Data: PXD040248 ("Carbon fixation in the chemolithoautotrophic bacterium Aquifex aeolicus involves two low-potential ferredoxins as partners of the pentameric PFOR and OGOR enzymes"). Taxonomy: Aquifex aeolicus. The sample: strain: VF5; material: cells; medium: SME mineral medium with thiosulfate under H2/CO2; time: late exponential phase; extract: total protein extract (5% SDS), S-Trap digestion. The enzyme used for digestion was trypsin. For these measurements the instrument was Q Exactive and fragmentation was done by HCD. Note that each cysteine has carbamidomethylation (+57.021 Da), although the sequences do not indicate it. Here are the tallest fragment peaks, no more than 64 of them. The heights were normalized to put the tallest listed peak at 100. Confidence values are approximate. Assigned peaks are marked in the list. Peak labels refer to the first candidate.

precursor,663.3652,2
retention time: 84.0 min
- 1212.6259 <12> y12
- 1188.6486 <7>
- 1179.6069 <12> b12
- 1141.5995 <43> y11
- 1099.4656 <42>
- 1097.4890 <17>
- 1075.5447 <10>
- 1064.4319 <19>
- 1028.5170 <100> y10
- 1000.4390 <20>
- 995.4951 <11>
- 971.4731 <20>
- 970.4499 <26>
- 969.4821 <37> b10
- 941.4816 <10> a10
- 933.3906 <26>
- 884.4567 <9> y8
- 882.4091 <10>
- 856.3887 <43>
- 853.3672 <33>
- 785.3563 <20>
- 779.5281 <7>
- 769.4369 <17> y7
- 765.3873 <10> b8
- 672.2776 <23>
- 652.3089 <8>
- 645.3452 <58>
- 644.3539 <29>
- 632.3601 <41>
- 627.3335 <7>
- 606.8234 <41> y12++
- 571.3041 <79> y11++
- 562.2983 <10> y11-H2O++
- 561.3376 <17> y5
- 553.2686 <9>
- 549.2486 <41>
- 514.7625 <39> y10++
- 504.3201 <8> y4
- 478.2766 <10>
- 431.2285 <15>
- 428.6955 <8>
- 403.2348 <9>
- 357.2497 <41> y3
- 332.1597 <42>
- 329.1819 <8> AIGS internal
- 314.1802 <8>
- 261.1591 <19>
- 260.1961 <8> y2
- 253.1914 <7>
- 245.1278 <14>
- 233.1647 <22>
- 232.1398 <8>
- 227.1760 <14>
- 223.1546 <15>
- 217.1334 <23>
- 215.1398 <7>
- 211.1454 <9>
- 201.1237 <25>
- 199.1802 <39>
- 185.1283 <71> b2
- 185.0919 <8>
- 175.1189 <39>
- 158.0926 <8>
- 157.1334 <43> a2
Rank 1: IAIGSDHAGFPLK, very high, 99%
Elemental formula: C61H96N16O17; Mass error: +1.4 ppm; Share of listed intensity explained: 41%; Bonds covered: 10 of 12; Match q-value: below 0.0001; From protein: Ribose 5-phosphate isomerase B (rpiB, O67211); Protein positions: 3-15; Protein's organism: Aquifex aeolicus; Stretches of unproven order: G4-S5, H7-A8